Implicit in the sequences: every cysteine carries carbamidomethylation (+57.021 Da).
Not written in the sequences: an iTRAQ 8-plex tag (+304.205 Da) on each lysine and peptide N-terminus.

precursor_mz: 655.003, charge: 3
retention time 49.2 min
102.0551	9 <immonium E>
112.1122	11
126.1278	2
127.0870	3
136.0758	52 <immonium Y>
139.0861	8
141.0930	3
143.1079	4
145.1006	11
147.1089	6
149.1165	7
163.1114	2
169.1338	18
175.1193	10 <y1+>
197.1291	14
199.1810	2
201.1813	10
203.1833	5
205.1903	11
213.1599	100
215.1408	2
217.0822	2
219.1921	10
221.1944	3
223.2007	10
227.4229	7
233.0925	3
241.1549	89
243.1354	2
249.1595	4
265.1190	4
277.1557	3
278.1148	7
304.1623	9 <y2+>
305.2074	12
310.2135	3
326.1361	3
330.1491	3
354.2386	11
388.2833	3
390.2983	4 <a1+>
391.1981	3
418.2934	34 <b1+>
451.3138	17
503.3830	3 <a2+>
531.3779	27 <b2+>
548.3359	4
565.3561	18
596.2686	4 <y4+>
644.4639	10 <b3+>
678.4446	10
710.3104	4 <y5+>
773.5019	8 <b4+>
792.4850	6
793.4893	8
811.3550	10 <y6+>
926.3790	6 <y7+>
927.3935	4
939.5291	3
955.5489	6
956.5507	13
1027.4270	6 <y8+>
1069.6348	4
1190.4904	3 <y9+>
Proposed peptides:
  LLLEYTDTNYEER [99%]
Modifications: only the fixed ones
Calculated mass: 1961.9889 Da
Cleavages seen: 11 of 12
Neutral mass: 1961.987 Da

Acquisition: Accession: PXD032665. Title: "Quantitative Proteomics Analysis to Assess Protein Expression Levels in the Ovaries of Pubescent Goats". The sample was taken from Capra hircus. Recorded for this sample: strain: Anhui white goat; material: ovary; itraq mix: prepubertal and pubertal ovaries. The peptides come from proteins digested with trypsin. Which instrument? Q Exactive HF.